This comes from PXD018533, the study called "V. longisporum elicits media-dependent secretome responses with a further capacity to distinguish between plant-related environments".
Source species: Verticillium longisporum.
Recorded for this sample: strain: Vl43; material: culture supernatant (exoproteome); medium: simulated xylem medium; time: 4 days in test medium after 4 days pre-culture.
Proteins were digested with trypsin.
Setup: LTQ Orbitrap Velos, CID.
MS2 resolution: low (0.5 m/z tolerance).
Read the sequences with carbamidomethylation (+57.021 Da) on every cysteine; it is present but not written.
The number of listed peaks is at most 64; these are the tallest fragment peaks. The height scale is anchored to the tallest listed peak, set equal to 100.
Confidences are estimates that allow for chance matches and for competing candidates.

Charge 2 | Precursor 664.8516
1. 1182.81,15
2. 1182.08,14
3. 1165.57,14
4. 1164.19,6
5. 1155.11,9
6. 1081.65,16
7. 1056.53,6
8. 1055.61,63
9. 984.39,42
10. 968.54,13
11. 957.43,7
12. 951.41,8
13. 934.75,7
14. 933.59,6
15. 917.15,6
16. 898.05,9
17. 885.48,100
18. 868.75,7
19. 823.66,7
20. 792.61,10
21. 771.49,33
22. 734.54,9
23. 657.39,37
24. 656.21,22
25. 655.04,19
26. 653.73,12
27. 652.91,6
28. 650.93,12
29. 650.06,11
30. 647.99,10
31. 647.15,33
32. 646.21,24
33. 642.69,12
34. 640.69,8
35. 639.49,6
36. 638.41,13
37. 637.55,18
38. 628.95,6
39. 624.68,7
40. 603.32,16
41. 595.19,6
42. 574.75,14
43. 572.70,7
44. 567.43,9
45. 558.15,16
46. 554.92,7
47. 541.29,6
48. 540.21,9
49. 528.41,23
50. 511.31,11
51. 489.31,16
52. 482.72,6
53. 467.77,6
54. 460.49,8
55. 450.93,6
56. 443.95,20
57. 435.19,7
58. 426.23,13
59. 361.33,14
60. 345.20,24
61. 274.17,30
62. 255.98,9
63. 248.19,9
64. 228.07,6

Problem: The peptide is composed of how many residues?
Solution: Its length is 12 residues.

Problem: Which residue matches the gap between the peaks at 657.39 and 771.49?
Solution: The peaks are 114.10 apart, matching asparagine (N) with residue mass 114.04.

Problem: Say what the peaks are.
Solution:
248.19,y2
274.17,b2
345.20,b3
361.33,y3
426.23,b4-H2O
489.31,y4
528.41,y10^2+
540.21,b5-H2O
558.15,b5
656.21,p-H2O^2+
657.39,y6
771.49,y7
885.48,y8
951.41,b9-NH3
968.54,b9
984.39,y9
1055.61,y10
1056.53,y10 isotope
1081.65,b10
1165.57,b11-NH3

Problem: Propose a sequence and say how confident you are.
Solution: SWAVNNPAQLTK, very high

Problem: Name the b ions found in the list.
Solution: b2, b3, b5, b9 and b10.

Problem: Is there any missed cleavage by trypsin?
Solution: Missed sites: 0.